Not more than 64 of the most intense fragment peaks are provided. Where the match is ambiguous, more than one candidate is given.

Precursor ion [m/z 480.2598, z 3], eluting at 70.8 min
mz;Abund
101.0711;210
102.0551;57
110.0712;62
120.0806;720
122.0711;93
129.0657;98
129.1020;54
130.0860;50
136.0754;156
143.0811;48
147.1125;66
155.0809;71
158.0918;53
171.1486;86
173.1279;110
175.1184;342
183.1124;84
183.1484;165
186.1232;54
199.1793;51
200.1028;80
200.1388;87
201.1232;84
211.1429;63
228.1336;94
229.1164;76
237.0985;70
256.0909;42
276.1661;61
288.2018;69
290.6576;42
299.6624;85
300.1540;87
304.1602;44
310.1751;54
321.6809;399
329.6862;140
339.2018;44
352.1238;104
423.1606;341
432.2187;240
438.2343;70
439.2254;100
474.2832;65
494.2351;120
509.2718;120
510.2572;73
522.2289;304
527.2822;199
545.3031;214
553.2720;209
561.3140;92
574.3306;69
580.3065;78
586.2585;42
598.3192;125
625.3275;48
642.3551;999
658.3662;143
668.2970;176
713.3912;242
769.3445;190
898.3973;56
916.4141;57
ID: QVVEAAQAPIQER
Confidence: almost certain
Modifications: none | Precursor error: -0.0 ppm | Backbone bonds with an ion: 9 of 12 | From protein: Ladinin-1 (LAD1, O00515) | Taxon: Homo sapiens | Observed mass: 1437.758 Da | Order taken from the database: Q1-V2, V3-A5
Explained peaks: a1 at 101.0711; imm E at 102.0551; int. AA at 143.0811; y1-NH3 at 158.0918; y1 at 175.1184; int. PI-CO at 183.1484; int. AQ at 200.1028; a2 at 200.1388; int. VE-CO at 201.1232; int. PI at 211.1429; b2 at 228.1336; int. VE at 229.1164; int. VEA at 300.1540; y2 at 304.1602; b3-NH3 at 310.1751; y5++ at 321.6809; int. PIQ at 339.2018; y3 at 432.2187; b4-H2O at 438.2343; b5-H2O at 509.2718; b5-NH3 at 510.2572; b5 at 527.2822; y4 at 545.3031; b6-H2O at 580.3065; b6 at 598.3192; y5-NH3 at 625.3275; y5 at 642.3551; y6 at 713.3912

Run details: Organism of origin: Homo sapiens. Experimental condition: material: colorectal tissue, microdissected cells (FFPE); clinical group: normal mucosa. Protease used: trypsin. Fragmented by HCD.